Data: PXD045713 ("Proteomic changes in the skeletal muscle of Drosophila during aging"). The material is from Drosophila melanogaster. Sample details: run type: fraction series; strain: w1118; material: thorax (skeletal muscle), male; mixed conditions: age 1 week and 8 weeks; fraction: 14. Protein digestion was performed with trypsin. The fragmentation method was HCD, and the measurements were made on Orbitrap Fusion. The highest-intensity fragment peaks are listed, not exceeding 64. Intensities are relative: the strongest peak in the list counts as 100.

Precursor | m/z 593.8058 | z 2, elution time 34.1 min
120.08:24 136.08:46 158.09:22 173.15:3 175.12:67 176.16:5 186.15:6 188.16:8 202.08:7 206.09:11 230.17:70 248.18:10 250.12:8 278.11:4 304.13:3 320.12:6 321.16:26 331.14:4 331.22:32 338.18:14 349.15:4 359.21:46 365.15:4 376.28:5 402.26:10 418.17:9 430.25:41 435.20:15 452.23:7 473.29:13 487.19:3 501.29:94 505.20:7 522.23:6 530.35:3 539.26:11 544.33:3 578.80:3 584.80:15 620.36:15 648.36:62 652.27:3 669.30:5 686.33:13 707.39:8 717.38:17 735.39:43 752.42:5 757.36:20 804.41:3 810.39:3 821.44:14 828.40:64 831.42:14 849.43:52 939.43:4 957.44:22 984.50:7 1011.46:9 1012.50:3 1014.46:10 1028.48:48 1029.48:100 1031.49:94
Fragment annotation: immonium F at 120.08; immonium Y at 136.08; y1-NH3 at 158.09; y1 at 175.12; internal SN at 202.08; whole tag at 230.17; internal NY-CO at 250.12; internal NY at 278.11; y2-NH3 at 321.16; internal FSN-H2O at 331.14; a1 at 331.22; y2 at 338.18; internal FSN at 349.15; b1 at 359.21; internal SNY at 365.15; a2 at 402.26; b2 at 430.25; y3-NH3 at 435.20; y3 at 452.23; a3 at 473.29; b3 at 501.29; y4-NH3 at 522.23; y4 at 539.26; parent-H2O²⁺ at 584.80; a4 at 620.36; b4 at 648.36; y5-NH3 at 669.30; y5 at 686.33; a5 at 707.39; b5-H2O at 717.38; b5 at 735.39; y6 at 757.36; y7-H2O at 810.39; a6 at 821.44; y7 at 828.40; b6-H2O at 831.42; b6 at 849.43; a7 at 984.50; b7 at 1012.50
Peptide call: (tmt)-EAAFSNYR [near certain]
Mods: a TMT 6/10/11-plex tag on the N-terminus | Chemical formula: C50[13C]4H80N13[15N]O16 | Theoretical neutral mass: 1185.5981 Da | Precursor mass error: -0.9 ppm | Matched intensity: 71% | Bond coverage: 7 of 7